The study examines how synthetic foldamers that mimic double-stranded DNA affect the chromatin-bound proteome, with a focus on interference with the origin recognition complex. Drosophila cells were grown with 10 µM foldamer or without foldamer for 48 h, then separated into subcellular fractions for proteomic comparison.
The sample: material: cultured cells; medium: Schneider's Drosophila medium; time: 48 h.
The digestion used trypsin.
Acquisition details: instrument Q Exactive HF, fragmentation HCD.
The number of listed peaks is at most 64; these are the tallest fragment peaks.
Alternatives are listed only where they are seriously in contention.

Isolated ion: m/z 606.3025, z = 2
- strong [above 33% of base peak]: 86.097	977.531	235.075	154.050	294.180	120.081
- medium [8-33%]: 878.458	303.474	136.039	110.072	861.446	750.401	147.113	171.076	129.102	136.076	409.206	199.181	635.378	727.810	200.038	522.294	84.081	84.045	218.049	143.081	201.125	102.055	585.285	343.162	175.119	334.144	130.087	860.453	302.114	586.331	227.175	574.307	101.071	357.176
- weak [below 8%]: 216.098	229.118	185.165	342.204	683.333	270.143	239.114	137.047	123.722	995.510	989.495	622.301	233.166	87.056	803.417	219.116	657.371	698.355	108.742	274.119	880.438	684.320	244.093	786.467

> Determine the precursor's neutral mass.
1210.590 Da = 2 × (m/z − 1.00728).

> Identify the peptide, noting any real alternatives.
SM(+15.99)VQDLLDFK
Estimated confidence: high

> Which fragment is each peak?
imm. Q-NH3 at 84.045 | imm. K-NH3 at 84.081 | imm. L/I at 86.097 | imm. Q at 101.071 | imm. F at 120.081 | y1-H2O at 129.102 | y1-NH3 at 130.087 | y1 at 147.113 | b2-CH4SO at 171.076 | internal LL-CO at 199.181 | internal DL-CO at 201.125 | internal QD-CO at 216.098 | internal LL at 227.175 | internal DL at 229.118 | b2 at 235.075 | internal QD at 244.093 | b3-CH4SO at 270.143 | y2 at 294.180 | b3 at 334.144 | internal DLL at 342.204 | internal VQD at 343.162 | internal QDL at 357.176 | y3 at 409.206 | y4 at 522.294 | p-CH4SO++ at 574.307 | y5 at 635.378 | y6 at 750.401 | y7-H2O at 860.453 | y7-NH3 at 861.446 | y7 at 878.458 | y8 at 977.531